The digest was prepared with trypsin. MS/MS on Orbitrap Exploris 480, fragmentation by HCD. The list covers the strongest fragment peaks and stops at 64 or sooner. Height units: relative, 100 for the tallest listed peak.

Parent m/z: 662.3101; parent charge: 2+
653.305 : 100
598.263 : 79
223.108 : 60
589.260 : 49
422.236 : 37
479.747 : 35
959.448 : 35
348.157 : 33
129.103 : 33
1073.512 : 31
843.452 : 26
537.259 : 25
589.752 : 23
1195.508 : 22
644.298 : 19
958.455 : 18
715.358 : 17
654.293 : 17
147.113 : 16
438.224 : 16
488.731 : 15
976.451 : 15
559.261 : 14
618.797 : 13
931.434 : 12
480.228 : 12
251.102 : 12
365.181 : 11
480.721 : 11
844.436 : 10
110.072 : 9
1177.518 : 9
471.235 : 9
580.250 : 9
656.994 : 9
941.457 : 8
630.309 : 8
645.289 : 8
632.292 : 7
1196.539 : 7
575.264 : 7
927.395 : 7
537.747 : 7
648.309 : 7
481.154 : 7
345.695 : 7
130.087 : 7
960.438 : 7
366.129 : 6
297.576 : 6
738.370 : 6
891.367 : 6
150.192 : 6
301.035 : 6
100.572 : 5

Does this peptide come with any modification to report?
Yes, the peptide has dioxidation on W9.

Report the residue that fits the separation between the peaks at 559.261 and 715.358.
The peaks are 156.097 apart, matching arginine (R) with residue mass 156.101.

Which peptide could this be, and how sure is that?
SYDDKRGHW(+31.99)K
Conf.: 90%

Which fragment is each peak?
[(147.113, "y1"), (365.181, "y2"), (559.261, "y4"), (715.358, "y5"), (843.452, "y6"), (422.236, "y6++"), (479.747, "y7++"), (1073.512, "y8"), (537.259, "y8++"), (618.797, "y9++"), (251.102, "b2"), (366.129, "b3"), (481.154, "b4"), (959.448, "b8"), (480.228, "b8++"), (1177.518, "b9"), (589.260, "b9++"), (129.103, "y1-H2O"), (130.087, "y1-NH3"), (348.157, "y2-NH3"), (941.457, "y7-NH3"), (471.235, "y7-NH3++"), (580.250, "b9-H2O++"), (223.108, "a2"), (931.434, "a8"), (653.305, "parent-H2O++"), (110.072, "imm. H")]

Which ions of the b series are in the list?
b2, b3, b4, b8 and b9.

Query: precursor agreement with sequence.
The m/z calculates to 662.3075, so the error is +4.0 ppm.